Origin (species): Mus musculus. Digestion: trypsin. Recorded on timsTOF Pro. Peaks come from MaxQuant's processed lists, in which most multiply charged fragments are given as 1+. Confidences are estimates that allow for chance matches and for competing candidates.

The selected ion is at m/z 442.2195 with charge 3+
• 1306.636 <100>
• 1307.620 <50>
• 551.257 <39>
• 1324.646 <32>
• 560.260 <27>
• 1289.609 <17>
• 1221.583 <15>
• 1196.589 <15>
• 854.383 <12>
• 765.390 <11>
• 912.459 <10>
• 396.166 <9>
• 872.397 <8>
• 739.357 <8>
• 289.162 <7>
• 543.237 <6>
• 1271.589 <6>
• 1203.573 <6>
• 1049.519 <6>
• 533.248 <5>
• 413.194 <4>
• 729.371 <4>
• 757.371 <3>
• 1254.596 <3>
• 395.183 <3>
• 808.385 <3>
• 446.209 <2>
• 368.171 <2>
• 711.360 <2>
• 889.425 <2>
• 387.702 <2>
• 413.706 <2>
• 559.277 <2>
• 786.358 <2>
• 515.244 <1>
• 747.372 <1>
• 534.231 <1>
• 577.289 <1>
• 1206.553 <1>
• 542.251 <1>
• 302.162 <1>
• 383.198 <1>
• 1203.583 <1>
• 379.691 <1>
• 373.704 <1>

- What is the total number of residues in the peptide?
  Its length is 9 residues.

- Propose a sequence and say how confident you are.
  - QFHFK(+86.04)DFNR | strong

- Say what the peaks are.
  - 289.16: y2
- 383.20: y5 2+
- 387.70: b5 2+
- 395.18: b3-H2O
- 396.17: b3-NH3
- 413.19: b3
- 533.25: y4-H2O
- 534.23: y4-NH3
- 542.25: b4-H2O
- 543.24: b4-NH3
- 551.26: y4
- 560.26: b4
- 747.37: y5-H2O
- 757.37: b5-NH3
- 765.39: y5
- 872.40: b6-NH3
- 889.43: b6
- 912.46: y6
- 1049.52: y7
- 1196.59: y8
- 1324.65: parent